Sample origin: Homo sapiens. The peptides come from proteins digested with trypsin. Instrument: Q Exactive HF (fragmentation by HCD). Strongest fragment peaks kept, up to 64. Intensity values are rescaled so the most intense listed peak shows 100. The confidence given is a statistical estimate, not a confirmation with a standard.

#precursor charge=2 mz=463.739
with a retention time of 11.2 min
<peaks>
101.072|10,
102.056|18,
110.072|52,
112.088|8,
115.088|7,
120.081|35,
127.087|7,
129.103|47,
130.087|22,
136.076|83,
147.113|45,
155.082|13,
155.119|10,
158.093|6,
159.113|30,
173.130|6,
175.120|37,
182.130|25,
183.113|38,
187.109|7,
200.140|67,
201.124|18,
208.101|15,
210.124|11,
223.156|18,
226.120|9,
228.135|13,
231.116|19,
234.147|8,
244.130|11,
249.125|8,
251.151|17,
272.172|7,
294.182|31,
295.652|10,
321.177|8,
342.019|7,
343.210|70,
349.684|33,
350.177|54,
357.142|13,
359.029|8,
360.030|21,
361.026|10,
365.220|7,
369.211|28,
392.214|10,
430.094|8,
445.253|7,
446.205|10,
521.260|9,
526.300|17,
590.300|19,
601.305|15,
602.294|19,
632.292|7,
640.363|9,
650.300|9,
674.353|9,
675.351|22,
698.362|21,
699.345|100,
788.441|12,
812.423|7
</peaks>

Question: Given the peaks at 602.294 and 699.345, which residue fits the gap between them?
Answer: The spacing of 97.051 matches proline (P), whose residue mass is 97.053.

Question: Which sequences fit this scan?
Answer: QVPGSDPAR (confident)

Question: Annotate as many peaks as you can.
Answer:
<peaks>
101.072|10 a1,
102.056|18 ?,
110.072|52 ?,
112.088|8 imm(R-NH3),
115.088|7 ?,
120.081|35 ?,
127.087|7 ?,
129.103|47 ?,
130.087|22 ?,
136.076|83 ?,
147.113|45 ?,
155.082|13 ?,
155.119|10 ?,
158.093|6 y1-NH3,
159.113|30 ?,
173.130|6 ?,
175.120|37 y1,
182.130|25 ?,
183.113|38 ?,
187.109|7 ?,
200.140|67 a2,
201.124|18 ?,
208.101|15 ?,
210.124|11 b2-H2O,
223.156|18 ?,
226.120|9 ?,
228.135|13 b2,
231.116|19 ?,
234.147|8 ?,
244.130|11 ?,
249.125|8 ?,
251.151|17 ?,
272.172|7 ?,
294.182|31 ?,
295.652|10 ?,
321.177|8 ?,
342.019|7 ?,
343.210|70 y3,
349.684|33 ?,
350.177|54 y7²⁺,
357.142|13 internal-PGSD,
359.029|8 ?,
360.030|21 ?,
361.026|10 ?,
365.220|7 ?,
369.211|28 ?,
392.214|10 ?,
430.094|8 ?,
445.253|7 ?,
446.205|10 ?,
521.260|9 ?,
526.300|17 ?,
590.300|19 ?,
601.305|15 ?,
602.294|19 y6,
632.292|7 ?,
640.363|9 ?,
650.300|9 ?,
674.353|9 ?,
675.351|22 ?,
698.362|21 ?,
699.345|100 y7,
788.441|12 ?,
812.423|7 ?
</peaks>

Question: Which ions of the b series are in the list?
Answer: b2.